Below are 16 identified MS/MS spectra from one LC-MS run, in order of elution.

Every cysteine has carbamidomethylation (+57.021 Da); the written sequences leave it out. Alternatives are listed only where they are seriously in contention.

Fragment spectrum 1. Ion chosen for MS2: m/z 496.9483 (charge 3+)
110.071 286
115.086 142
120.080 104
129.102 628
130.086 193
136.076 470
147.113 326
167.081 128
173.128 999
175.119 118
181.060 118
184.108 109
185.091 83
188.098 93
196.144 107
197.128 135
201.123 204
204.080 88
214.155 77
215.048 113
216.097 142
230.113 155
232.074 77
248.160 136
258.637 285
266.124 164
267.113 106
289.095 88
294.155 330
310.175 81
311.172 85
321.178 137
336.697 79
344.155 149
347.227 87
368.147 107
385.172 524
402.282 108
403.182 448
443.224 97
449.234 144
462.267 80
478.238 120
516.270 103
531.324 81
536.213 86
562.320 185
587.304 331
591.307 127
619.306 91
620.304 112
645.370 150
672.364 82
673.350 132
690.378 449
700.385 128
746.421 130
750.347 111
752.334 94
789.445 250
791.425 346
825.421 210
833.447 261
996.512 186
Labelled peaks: 110.071 imm. H | 129.102 y1-H2O | 130.086 y1-NH3 | 147.113 y1 | 248.160 y2 | 258.637 b4^2 | 266.124 b2 | 294.155 b5^2 | 344.155 int(SQQ) | 347.227 y3 | 385.172 b3-H2O | 403.182 b3 | 443.224 int(VSQQ) | 516.270 b4 | 587.304 b5 | 672.364 y6-H2O | 673.350 y6-NH3 | 690.378 y6 | 700.385 b6 | 789.445 y7
Potential peptides:
* HQHIAIVSQQVTK: fairly high
Mods: none | Theoretical neutral mass: 1487.8209 Da | Mass error: +1.5 ppm | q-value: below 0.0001

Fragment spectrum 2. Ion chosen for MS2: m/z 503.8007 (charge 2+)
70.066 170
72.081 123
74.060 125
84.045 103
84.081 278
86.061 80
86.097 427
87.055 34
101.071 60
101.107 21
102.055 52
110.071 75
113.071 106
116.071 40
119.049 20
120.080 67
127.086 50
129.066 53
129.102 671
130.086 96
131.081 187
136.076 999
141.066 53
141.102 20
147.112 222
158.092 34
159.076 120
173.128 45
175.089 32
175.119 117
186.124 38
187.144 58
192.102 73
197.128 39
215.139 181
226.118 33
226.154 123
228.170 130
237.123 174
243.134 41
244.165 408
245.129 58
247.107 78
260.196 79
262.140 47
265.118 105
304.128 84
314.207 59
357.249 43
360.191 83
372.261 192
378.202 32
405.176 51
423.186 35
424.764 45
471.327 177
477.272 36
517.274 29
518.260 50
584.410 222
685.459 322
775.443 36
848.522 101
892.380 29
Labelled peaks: 70.066 imm. P | 72.081 imm. V | 74.060 imm. T | 84.081 imm. K-NH3 | 86.097 imm. L/I | 101.107 imm. K | 129.102 y1-H2O | 130.086 y1-NH3 | 131.081 a2 | 136.076 imm. Y | 141.066 b2-H2O | 147.112 y1 | 159.076 b2 | 187.144 int(TL-CO) | 197.128 int(TL-H2O) | 215.139 int(TL) | 226.154 y2-H2O | 228.170 int(VK) | 237.123 int(TY-CO) | 244.165 y2 | 247.107 int(TY-H2O) | 265.118 int(TY) | 304.128 b3-H2O | 314.207 int(TLV) | 360.191 int(YTL-H2O) | 372.261 y3 | 378.202 int(YTL) | 405.176 b4-H2O | 423.186 b4 | 424.764 y7^2 | 471.327 y4 | 477.272 int(YTLV) | 518.260 b5-H2O | 584.410 y5 | 685.459 y6 | 848.522 y7
Potential peptides:
* GTYTLVKPK: high
Mods: none | Theoretical neutral mass: 1005.5859 Da | Mass error: +1.0 ppm | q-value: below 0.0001

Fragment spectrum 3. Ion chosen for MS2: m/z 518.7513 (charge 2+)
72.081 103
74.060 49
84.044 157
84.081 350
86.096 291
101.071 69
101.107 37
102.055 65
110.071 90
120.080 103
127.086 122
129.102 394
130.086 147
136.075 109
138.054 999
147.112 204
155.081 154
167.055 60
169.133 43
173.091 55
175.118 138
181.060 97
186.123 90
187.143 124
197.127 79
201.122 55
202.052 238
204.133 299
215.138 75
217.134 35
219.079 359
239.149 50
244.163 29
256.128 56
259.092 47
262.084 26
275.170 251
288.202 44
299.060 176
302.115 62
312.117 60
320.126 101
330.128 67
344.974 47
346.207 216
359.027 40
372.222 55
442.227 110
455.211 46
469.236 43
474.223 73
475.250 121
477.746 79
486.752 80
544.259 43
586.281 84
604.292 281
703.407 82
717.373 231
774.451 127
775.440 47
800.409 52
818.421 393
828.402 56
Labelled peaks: 74.060 imm. T | 84.044 imm. E-H2O | 84.081 imm. K-NH3 | 86.096 imm. L/I | 101.107 imm. K | 102.055 imm. E | 129.102 y1-H2O | 130.086 y1-NH3 | 147.112 y1 | 155.081 b2-CH4SO | 186.123 y2-H2O | 204.133 y2 | 219.079 b2 | 256.128 b3-CH4SO | 275.170 y3 | 302.115 b3-H2O | 312.117 int(EEA-H2O) | 320.126 b3 | 330.128 int(EEA) | 346.207 y4 | 474.223 y9-H2O^2 | 475.250 y5 | 486.752 precursor-CH4SO^2 | 586.281 y6-H2O | 604.292 y6 | 717.373 y7 | 800.409 y8-H2O | 818.421 y8
Potential peptides:
* AM(ox)TLEEAAGK: high
Mods: oxidation on M2 | Theoretical neutral mass: 1035.4907 Da | Mass error: -2.5 ppm | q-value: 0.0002

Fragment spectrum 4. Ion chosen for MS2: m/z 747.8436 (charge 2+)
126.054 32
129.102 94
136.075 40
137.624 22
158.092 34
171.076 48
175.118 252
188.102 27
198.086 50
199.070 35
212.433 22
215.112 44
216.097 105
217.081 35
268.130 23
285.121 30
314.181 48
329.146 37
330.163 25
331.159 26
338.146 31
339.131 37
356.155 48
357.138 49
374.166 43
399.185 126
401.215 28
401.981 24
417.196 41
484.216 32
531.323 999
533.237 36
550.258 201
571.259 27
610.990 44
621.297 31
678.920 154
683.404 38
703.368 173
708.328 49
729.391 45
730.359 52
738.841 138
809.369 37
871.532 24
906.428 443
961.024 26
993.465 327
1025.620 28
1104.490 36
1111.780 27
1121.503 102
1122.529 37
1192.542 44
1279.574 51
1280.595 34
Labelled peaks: 136.075 imm. Y | 158.092 y1-NH3 | 175.118 y1 | 188.102 a2 | 198.086 b2-H2O | 199.070 b2-NH3 | 216.097 b2 | 285.121 b3-H2O | 356.155 b4-H2O | 357.138 b4-NH3 | 374.166 b4 | 484.216 b5-H2O | 533.237 y4-NH3 | 550.258 y4 | 621.297 y5 | 708.328 y6 | 738.841 precursor-H2O^2 | 809.369 y7 | 906.428 y8 | 993.465 y9 | 1104.490 y10-NH3 | 1121.503 y10 | 1192.542 y11 | 1279.574 y12
Potential peptides:
* QSSAQSPTSAPYDR: high
Mods: none | Theoretical neutral mass: 1493.6746 Da | Mass error: -1.3 ppm | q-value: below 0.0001

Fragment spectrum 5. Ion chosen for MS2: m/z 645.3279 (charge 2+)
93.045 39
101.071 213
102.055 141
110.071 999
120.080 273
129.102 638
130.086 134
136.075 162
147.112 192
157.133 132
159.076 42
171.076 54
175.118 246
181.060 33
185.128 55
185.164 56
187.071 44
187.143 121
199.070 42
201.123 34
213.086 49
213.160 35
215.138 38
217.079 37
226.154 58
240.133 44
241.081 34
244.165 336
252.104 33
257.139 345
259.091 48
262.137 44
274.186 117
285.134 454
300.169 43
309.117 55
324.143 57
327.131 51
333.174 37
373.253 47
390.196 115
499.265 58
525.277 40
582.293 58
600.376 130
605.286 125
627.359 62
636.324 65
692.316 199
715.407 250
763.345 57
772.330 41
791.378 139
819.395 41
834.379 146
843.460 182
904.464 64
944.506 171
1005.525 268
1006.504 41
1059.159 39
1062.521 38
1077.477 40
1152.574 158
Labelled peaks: 101.071 imm. Q | 110.071 imm. H | 120.080 imm. F | 129.102 y1-H2O | 130.086 y1-NH3 | 147.112 y1 | 159.076 int(AD-CO) | 185.164 int(LV-CO) | 187.071 int(AD) | 187.143 int(TL-CO) | 213.160 int(LV) | 215.138 int(TL) | 257.139 a2 | 262.137 y2 | 285.134 b2 | 333.174 y3 | 390.196 y4 | 499.265 b4 | 605.286 y6 | 636.324 precursor-H2O^2 | 692.316 y7 | 791.378 y8 | 904.464 y9 | 1005.525 y10 | 1152.574 y11
Potential peptides:
* HFTLVSSQGADK: high
Mods: none | Theoretical neutral mass: 1288.6412 Da | Mass error: +0.1 ppm | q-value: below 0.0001

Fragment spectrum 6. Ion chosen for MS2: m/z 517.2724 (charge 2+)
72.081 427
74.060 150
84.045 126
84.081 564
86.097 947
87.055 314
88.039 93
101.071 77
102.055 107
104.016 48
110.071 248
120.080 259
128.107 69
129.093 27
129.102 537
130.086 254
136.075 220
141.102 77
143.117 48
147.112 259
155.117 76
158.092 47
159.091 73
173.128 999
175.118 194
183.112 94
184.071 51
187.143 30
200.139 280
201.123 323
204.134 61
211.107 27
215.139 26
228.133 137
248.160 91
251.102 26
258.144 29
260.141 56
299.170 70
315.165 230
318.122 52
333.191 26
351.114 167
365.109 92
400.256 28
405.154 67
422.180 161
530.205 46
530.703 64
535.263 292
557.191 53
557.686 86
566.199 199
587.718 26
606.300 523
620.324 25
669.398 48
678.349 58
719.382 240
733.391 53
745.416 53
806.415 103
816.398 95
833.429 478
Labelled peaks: 86.097 imm. L/I | 87.055 imm. N | 158.092 y1-NH3 | 173.128 a2 | 175.118 y1 | 183.112 b2-H2O | 200.139 int(IN-CO) | 201.123 b2 | 228.133 int(IN) | 299.170 int(NLA) | 315.165 b3 | 318.122 y2-NH3 | 405.154 y3-NH3 | 422.180 y3 | 535.263 y4 | 606.300 y5 | 719.382 y6 | 816.398 y7-NH3 | 833.429 y7
Potential peptides:
* SINLALSCR: fairly high
Mods: only the fixed ones | Theoretical neutral mass: 1032.5386 Da | Mass error: -8.1 ppm | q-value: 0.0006

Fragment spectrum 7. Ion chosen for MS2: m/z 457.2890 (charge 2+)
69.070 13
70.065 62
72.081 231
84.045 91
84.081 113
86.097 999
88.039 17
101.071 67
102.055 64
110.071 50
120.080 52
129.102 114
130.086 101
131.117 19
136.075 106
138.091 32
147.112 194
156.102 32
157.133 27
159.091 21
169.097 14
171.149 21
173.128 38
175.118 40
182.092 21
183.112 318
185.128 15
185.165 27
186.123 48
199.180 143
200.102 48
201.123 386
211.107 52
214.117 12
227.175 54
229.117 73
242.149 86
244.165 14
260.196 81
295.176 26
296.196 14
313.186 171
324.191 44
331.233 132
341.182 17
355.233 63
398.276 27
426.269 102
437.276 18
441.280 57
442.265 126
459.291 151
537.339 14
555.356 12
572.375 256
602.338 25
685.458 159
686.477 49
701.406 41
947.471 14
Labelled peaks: 72.081 imm. V | 84.045 imm. E-H2O | 84.081 imm. K-NH3 | 86.097 imm. L/I | 101.071 imm. Q | 102.055 a1 | 129.102 y1-H2O | 130.086 y1-NH3 | 147.112 y1 | 157.133 int(AI-CO) | 185.128 int(AI) | 199.180 int(LL-CO) | 200.102 int(QA) | 201.123 a2 | 211.107 b2-H2O | 227.175 int(LL) | 229.117 b2 | 242.149 int(LQ) | 260.196 y2 | 313.186 int(LQA) | 324.191 b3-H2O | 331.233 y3 | 355.233 int(LLQ) | 426.269 int(LLQA) | 437.276 b4-H2O | 441.280 y4-H2O | 442.265 y4-NH3 | 459.291 y4 | 572.375 y5 | 685.458 y6
Potential peptides:
* EVLLQAIK: high
Mods: none | Theoretical neutral mass: 912.5644 Da | Mass error: -1.1 ppm | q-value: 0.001

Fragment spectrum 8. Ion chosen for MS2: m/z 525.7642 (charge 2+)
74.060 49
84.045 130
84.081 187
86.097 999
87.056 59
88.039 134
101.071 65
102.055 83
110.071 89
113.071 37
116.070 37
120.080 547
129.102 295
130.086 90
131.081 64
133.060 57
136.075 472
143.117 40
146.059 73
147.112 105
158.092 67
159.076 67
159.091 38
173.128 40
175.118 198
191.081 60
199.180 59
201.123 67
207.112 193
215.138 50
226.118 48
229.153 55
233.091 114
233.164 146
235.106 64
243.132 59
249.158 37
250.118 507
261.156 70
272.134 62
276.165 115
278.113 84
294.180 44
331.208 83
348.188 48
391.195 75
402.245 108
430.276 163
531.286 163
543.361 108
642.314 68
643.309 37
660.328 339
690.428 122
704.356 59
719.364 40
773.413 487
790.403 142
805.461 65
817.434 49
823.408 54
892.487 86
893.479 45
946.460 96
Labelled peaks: 84.045 imm. E-H2O | 86.097 imm. L/I | 87.056 a1 | 102.055 imm. E | 136.075 imm. Y | 158.092 y1-NH3 | 175.118 y1 | 215.138 int(LE-CO) | 243.132 int(LE) | 250.118 a2 | 272.134 y2-NH3 | 278.113 b2 | 391.195 b3 | 402.245 y3 | 531.286 y4 | 642.314 y5-H2O | 660.328 y5 | 773.413 y6
Potential peptides:
* NYLEELNR: high
Mods: none | Theoretical neutral mass: 1049.5142 Da | Mass error: -0.3 ppm | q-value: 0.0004
Probably mixed in: ASSDFIVGVR (2+, m/z 525.78): 159.076 b2 | 331.208 y3 | 430.276 y4 | 543.361 y5 | 690.428 y6 | 892.487 y8

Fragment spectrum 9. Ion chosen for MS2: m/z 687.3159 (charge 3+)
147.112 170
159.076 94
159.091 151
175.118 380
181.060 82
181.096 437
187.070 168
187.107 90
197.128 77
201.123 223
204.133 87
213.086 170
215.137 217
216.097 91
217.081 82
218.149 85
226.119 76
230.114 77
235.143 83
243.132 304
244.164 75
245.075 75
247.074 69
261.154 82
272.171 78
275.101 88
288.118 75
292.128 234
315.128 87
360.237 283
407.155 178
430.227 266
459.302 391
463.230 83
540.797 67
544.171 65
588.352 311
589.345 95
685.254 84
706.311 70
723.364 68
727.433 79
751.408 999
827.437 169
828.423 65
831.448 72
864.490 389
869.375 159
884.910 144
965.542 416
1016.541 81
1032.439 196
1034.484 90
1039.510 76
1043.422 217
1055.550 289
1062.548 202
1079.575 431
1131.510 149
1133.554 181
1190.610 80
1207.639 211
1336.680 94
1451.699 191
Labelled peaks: 159.076 int(DA-CO) | 175.118 y1 | 187.070 int(DA) | 197.128 int(TL-H2O) | 215.137 int(TL) | 216.097 int(NT) | 217.081 int(DE-CO) | 245.075 int(DE) | 247.074 int(MD) | 275.101 b2-NH3 | 292.128 b2 | 315.128 int(QDA) | 360.237 y3 | 407.155 b3 | 459.302 y4 | 751.408 y6 | 864.490 y7 | 884.910 y15^2 | 965.542 y8 | 1062.548 y9-NH3 | 1079.575 y9 | 1190.610 y10-NH3 | 1207.639 y10 | 1336.680 y11 | 1451.699 y12
Potential peptides:
* YQDAMDEQNTLYEVGKR: high
Mods: none | Theoretical neutral mass: 2058.9317 Da | Mass error: -2.8 ppm | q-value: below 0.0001

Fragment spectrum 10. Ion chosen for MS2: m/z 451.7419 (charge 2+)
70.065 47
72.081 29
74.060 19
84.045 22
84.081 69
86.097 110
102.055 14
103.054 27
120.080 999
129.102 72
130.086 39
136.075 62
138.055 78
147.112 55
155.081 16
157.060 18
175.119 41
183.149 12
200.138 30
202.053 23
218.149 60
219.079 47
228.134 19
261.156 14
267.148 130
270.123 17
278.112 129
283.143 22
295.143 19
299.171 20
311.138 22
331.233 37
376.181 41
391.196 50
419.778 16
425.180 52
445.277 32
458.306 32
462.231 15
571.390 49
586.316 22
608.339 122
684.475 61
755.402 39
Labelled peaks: 84.081 imm. K-NH3 | 86.097 imm. L/I | 120.080 imm. F | 129.102 y1-H2O | 130.086 y1-NH3 | 136.075 imm. Y | 147.112 y1 | 200.138 y2-H2O | 218.149 y2 | 228.134 int(NL) | 267.148 a2 | 278.112 int(YN) | 283.143 int(FY-CO) | 295.143 b2 | 299.171 int(NLA) | 311.138 int(FY) | 331.233 y3 | 391.196 int(YNL) | 425.180 int(FYN) | 445.277 y4 | 462.231 int(YNLA) | 608.339 y5 | 755.402 y6
Potential peptides:
* FFYNLAK: high
Mods: none | Theoretical neutral mass: 901.4698 Da | Mass error: -0.6 ppm | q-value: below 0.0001

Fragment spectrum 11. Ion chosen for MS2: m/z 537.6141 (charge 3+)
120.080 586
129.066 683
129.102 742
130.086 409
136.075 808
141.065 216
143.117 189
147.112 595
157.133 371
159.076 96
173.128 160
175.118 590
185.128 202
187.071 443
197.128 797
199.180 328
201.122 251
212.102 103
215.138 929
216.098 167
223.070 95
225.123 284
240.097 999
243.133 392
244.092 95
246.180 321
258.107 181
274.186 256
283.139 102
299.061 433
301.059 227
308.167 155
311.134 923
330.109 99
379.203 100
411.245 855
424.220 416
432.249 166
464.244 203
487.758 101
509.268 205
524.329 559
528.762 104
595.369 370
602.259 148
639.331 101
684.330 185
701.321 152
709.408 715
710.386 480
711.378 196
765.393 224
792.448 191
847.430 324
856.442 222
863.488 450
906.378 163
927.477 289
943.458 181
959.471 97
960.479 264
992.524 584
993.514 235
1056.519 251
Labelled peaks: 175.118 y1 | 240.097 b2-H2O | 258.107 b2 | 274.186 y2 | 311.134 b3-H2O | 411.245 y3 | 424.220 b4-H2O | 464.244 y8^2 | 524.329 y4 | 528.762 y9^2 | 595.369 y5 | 709.408 y6 | 792.448 y7-CH4SO | 856.442 y7 | 927.477 y8 | 992.524 y9-CH4SO | 1056.519 y9
Potential peptides:
* EQALIEAM(ox)NAIHVR: high
Mods: oxidation on M8 | Theoretical neutral mass: 1609.8246 Da | Mass error: -2.6 ppm | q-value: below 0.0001

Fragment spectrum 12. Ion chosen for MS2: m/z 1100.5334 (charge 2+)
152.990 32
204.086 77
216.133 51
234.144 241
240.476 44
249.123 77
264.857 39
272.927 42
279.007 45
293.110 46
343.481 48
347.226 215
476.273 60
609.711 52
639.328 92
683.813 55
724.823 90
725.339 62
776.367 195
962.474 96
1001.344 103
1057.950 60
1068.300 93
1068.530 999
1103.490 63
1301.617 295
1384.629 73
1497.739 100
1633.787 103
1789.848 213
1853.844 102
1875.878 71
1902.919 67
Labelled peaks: 216.133 y2-H2O | 234.144 y2 | 249.123 a2 | 347.226 y3 | 476.273 y4 | 639.328 y5 | 724.823 b13^2 | 776.367 b7 | 962.474 y17^2 | 1068.530 precursor-CH4SO^2 | 1301.617 b12 | 1853.844 b16 | 1902.919 b17-CH4SO
Potential peptides:
* FETGNARPAEIDM(ox)LYELSK: fairly high
Mods: oxidation on M13 | Theoretical neutral mass: 2199.0518 Da | Mass error: +0.2 ppm | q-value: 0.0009

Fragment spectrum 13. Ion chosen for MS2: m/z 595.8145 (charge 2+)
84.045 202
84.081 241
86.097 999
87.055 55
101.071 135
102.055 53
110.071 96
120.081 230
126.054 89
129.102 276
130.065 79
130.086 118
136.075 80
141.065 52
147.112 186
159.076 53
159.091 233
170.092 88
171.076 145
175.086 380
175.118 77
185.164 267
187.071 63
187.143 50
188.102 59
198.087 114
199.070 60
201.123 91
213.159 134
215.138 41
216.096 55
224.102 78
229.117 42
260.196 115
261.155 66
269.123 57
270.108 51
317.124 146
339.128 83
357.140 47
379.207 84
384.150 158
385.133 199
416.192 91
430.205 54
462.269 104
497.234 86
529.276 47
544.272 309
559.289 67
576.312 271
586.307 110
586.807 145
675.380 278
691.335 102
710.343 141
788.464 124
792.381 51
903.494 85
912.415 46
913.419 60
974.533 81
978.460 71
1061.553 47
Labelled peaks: 84.045 imm. E-H2O | 84.081 imm. K-NH3 | 86.097 imm. L/I | 87.055 imm. N | 102.055 imm. E | 120.081 imm. F | 129.102 y1-H2O | 130.086 y1-NH3 | 147.112 y1 | 159.091 imm. W | 185.164 a2 | 213.159 b2 | 261.155 y2 | 544.272 y5 | 586.807 precursor-H2O^2 | 691.335 y6 | 792.381 y7 | 978.460 y8
Potential peptides:
* LVWTFPGENK: high
Mods: none | Theoretical neutral mass: 1189.6132 Da | Mass error: +1.1 ppm | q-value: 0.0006

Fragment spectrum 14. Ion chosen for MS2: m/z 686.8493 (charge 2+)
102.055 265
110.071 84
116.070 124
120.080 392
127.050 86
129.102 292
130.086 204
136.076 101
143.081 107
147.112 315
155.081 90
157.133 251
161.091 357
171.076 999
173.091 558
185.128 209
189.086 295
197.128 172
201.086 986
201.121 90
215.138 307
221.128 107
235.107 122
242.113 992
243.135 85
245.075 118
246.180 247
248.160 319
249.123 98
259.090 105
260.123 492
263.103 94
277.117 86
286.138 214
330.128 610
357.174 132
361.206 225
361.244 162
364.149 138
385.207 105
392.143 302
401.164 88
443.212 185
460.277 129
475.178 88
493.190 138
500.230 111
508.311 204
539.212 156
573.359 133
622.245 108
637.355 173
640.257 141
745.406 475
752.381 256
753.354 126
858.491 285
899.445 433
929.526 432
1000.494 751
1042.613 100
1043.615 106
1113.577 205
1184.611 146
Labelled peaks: 102.055 imm. E | 120.080 imm. F | 129.102 y1-H2O | 130.086 y1-NH3 | 147.112 y1 | 157.133 int(AL-CO) | 161.091 a2 | 171.076 b2-H2O | 185.128 int(AL) | 189.086 b2 | 197.128 int(LT-H2O) | 215.138 int(LT) | 221.128 int(TF-CO) | 235.107 int(FD-CO) | 242.113 b3-H2O | 245.075 int(DE) | 248.160 y2 | 249.123 int(TF) | 260.123 b3 | 263.103 int(FD) | 277.117 int(EF) | 361.244 y3 | 364.149 int(TFD) | 392.143 int(FDE) | 493.190 int(TFDE) | 508.311 y4 | 539.212 int(FDEF) | 637.355 y5 | 752.381 y6 | 899.445 y7 | 1000.494 y8 | 1113.577 y9 | 1184.611 y10
Potential peptides:
* TSALTFDEFITK: fairly high
Mods: none | Theoretical neutral mass: 1371.6922 Da | Mass error: -5.9 ppm | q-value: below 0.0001
Probably mixed in: AEEIALGDIVDVK (2+, m/z 686.37): 201.086 b2 | 246.180 y2 | 330.128 b3 | 361.206 y3 | 443.212 b4 | 460.277 y4 | 573.359 y5 | 745.406 y7 | 858.491 y8 | 929.526 y9 | 1042.613 y10

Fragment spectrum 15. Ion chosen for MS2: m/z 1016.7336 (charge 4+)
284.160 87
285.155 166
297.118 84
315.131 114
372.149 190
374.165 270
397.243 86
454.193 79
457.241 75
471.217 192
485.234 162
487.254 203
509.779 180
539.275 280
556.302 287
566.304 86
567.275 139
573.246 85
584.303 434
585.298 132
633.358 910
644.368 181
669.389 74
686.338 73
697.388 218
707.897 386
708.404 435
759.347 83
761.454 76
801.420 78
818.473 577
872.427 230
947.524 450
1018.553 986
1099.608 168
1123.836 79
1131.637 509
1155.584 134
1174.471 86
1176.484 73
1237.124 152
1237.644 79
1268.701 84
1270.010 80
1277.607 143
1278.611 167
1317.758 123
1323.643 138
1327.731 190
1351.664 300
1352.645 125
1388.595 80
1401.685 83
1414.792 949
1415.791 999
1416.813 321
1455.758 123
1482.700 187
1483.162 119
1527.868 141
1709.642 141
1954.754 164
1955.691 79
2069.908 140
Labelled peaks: 284.160 int(PSV) | 285.155 int(GQV) | 297.118 int(EGQ-H2O) | 315.131 int(EGQ) | 372.149 int(GEGQ) | 397.243 int(IPSV) | 457.241 a5 | 485.234 b5 | 487.254 int(PFEI) | 509.779 y9^2 | 567.275 b6-NH3 | 584.303 b6 | 633.358 y5 | 669.389 a7 | 697.388 b7 | 707.897 y13^2 | 708.404 y13^2 iso1 | 761.454 y6 | 818.473 y7 | 947.524 y8 | 1018.553 y9 | 1131.637 y10 | 1401.685 y26^2 | 1414.792 y13 | 1415.791 y13 iso1 | 1527.868 y14
Potential peptides:
* IGEGQVIMNCCTGGDWGEEEKADIPSVIAEGKPFEIK: fairly high
Mods: only the fixed ones | Theoretical neutral mass: 4062.9013 Da | Mass error: +1.0 ppm | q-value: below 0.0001

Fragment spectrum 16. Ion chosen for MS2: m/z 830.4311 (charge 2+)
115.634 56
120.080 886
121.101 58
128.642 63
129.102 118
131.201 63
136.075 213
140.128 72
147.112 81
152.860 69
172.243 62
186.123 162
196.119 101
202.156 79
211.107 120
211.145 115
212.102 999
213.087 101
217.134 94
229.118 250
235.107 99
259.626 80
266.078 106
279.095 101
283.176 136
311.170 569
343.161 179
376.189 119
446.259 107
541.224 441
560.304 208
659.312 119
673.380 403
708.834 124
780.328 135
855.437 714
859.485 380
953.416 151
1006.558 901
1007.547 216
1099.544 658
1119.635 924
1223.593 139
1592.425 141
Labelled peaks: 120.080 imm. F | 129.102 y1-H2O | 147.112 y1 | 311.170 int(PNV) | 343.161 int(IND) | 446.259 y4 | 541.224 b5 | 560.304 y5 | 673.380 y6 | 859.485 y8 | 1006.558 y9 | 1119.635 y10
Potential peptides:
* DDPNVLFSVINDLAK: high
Mods: none | Theoretical neutral mass: 1658.8516 Da | Mass error: -2.4 ppm | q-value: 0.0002

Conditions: Biological source: Mytilus edulis. The study tests how isolated mitochondria of the blue mussel respond to acute hypoxia-reoxygenation stress (10 min anoxia then 15 min reoxygenation) compared with normoxic controls. Enriched mitochondrial phosphoproteins were analysed by label-free LC-MS/MS in five biological replicates per condition. Sample details: material: digestive gland mitochondria; extract: phosphoprotein enrichment; treatment: normoxic control. The sample was digested using trypsin. Data were collected on Q Exactive.